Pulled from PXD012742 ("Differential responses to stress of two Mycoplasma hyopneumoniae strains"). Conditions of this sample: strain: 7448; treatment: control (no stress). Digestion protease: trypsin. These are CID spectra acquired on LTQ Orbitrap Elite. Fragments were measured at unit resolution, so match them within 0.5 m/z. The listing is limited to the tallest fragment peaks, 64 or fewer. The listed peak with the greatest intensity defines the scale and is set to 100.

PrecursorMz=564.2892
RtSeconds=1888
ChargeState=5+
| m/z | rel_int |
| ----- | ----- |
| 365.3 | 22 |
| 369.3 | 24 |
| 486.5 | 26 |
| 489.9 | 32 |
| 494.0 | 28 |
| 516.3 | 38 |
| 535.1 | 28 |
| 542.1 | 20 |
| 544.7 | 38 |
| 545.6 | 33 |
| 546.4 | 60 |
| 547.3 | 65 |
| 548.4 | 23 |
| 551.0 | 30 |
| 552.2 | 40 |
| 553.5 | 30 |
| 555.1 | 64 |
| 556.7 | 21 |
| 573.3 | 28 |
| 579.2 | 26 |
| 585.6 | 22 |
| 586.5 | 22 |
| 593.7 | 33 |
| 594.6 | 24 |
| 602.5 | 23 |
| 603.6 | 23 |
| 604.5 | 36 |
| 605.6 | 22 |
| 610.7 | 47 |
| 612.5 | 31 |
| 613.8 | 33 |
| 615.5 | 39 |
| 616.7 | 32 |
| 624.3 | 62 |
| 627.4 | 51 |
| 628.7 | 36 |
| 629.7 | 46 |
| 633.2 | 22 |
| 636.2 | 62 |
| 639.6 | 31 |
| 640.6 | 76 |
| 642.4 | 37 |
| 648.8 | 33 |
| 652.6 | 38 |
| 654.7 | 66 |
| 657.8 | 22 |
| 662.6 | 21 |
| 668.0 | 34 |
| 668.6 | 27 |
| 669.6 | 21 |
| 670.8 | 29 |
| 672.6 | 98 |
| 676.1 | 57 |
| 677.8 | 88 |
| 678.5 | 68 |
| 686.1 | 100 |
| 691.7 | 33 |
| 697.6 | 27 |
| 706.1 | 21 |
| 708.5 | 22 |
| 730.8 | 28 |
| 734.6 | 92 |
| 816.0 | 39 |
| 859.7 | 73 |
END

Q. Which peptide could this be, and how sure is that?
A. MKKLNLENESYIFDRSGYLFHGR (confident, 99%)

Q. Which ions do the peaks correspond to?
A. 369.3 is y3 | 486.5 is b8^2 | 516.3 is y4 | 551.0 is b9^2 | 615.5 is b5 | 676.1 is b11^2 | 677.8 is y11^2 | 697.6 is y17^3 | 734.6 is y12^2 | 816.0 is y13^2 | 859.7 is y14^2

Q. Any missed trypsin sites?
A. Yes, 3: after K2, K3 and R15.

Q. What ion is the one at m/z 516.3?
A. The peak at m/z 516.3 is assigned to y4, which represents the last 4 residues (FHGR), charge 1+.

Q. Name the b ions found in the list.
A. b5, b8, b9 and b11.

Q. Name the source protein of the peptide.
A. Large ribosomal subunit protein uL18 (rplR, Q4A8I7, Mesomycoplasma hyopneumoniae), residues 84 to 106.